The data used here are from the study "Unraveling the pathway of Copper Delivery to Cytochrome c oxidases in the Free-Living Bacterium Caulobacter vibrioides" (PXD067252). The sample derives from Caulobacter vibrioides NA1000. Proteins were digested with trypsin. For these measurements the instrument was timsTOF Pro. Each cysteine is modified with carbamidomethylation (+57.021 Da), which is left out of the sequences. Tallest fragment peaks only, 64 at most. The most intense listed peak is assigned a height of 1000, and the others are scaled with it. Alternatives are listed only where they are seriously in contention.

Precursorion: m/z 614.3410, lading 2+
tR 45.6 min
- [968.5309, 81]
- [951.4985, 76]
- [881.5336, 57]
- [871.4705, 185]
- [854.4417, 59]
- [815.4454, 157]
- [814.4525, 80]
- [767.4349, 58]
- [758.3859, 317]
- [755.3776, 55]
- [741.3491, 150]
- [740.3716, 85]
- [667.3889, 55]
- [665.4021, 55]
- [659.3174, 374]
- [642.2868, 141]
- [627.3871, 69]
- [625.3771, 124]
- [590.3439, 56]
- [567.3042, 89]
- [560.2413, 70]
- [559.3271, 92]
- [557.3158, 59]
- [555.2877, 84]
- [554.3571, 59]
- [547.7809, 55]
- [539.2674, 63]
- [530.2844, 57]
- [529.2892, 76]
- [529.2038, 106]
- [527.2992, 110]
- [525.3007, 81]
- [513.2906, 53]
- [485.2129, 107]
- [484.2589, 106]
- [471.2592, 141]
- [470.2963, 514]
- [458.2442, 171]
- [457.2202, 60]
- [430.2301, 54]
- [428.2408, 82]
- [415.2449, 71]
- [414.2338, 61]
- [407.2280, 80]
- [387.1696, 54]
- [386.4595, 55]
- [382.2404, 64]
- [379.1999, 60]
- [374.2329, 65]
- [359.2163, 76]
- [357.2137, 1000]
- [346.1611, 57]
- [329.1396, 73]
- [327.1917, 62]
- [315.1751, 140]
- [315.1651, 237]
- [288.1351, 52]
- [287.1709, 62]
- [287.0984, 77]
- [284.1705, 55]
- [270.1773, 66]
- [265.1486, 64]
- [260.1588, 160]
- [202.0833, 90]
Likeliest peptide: SNLVGMGVLPLQ (confidence 99%)
Mods: none
Chemical formula: C54H94N14O16S
Monoisotopic mass: 1226.6693 Da
Precursor error: -1.5 ppm
Bonds covered: 8 of 11
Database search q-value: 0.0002
Protein match: Aconitate hydratase (acnA, A0A0H3CE29)
Precursor neutral mass: 1226.667 Da
Order taken from the database: S1-N2, M6-G7, L11-Q12
Annotation:
- [968.5309, 81] = b10
- [951.4985, 76] = b10-NH3
- [881.5336, 57] = ?
- [871.4705, 185] = b9
- [854.4417, 59] = b9-NH3
- [815.4454, 157] = ?
- [814.4525, 80] = y8
- [767.4349, 58] = ?
- [758.3859, 317] = b8
- [755.3776, 55] = ?
- [741.3491, 150] = b8-NH3
- [740.3716, 85] = b8-H2O
- [667.3889, 55] = ?
- [665.4021, 55] = ?
- [659.3174, 374] = b7
- [642.2868, 141] = b7-NH3
- [627.3871, 69] = ?
- [625.3771, 124] = ?
- [590.3439, 56] = ?
- [567.3042, 89] = ?
- [560.2413, 70] = ?
- [559.3271, 92] = ?
- [557.3158, 59] = ?
- [555.2877, 84] = ?
- [554.3571, 59] = ?
- [547.7809, 55] = ?
- [539.2674, 63] = ?
- [530.2844, 57] = ?
- [529.2892, 76] = ?
- [529.2038, 106] = ?
- [527.2992, 110] = ?
- [525.3007, 81] = ?
- [513.2906, 53] = ?
- [485.2129, 107] = ?
- [484.2589, 106] = ?
- [471.2592, 141] = b5
- [470.2963, 514] = y4
- [458.2442, 171] = ?
- [457.2202, 60] = ?
- [430.2301, 54] = ?
- [428.2408, 82] = ?
- [415.2449, 71] = ?
- [414.2338, 61] = b4
- [407.2280, 80] = ?
- [387.1696, 54] = ?
- [386.4595, 55] = ?
- [382.2404, 64] = ?
- [379.1999, 60] = ?
- [374.2329, 65] = ?
- [359.2163, 76] = ?
- [357.2137, 1000] = y3
- [346.1611, 57] = ?
- [329.1396, 73] = ?
- [327.1917, 62] = ?
- [315.1751, 140] = ?
- [315.1651, 237] = b3
- [288.1351, 52] = internal-VGM
- [287.1709, 62] = a3
- [287.0984, 77] = ?
- [284.1705, 55] = ?
- [270.1773, 66] = ?
- [265.1486, 64] = ?
- [260.1588, 160] = y2
- [202.0833, 90] = b2